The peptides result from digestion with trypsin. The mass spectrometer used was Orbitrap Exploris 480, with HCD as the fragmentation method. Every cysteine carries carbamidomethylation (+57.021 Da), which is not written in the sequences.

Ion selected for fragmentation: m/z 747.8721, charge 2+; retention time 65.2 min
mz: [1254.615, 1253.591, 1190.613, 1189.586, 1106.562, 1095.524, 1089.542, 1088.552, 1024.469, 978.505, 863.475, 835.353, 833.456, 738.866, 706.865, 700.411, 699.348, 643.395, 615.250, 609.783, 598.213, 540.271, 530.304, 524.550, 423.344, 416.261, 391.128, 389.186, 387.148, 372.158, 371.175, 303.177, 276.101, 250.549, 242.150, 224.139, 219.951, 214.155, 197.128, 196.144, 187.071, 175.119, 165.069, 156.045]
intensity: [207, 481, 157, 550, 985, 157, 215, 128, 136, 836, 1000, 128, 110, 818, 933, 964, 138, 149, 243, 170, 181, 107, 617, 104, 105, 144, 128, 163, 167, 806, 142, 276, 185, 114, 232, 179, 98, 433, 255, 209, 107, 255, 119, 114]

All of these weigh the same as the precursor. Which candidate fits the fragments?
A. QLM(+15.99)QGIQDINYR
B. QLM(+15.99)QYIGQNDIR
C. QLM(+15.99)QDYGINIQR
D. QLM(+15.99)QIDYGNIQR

C, that is, QLM(+15.99)QDYGINIQR. Matched b and y ions by option: 6 for A, 6 for B, 12 for C and 9 for D.

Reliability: near certain
Fragment annotation:
ion	m/z
y(1) +R	175.12
y(2) +Q	303.18
y(3) +I	416.26
y(4) +N	530.30
y(5) +I	643.40
y(6) +G	700.41
y(7) +Y	863.48
y(8) +D	978.51
y(9) +Q	1106.56
y(10) +M(+15.99)	1253.59
b(2) +QL	242.15
b(3) +M(+15.99)	389.19
y(9)-H2O	1088.55
y(9)-NH3	1089.54
b(2)-H2O	224.14
b(3)-H2O	371.18
b(3)-NH3	372.16
b(5)-NH3	615.25
a(2)	214.16
p-H2O++	738.87
M(+15.99)Q internal	276.10
M(+15.99)QD internal	391.13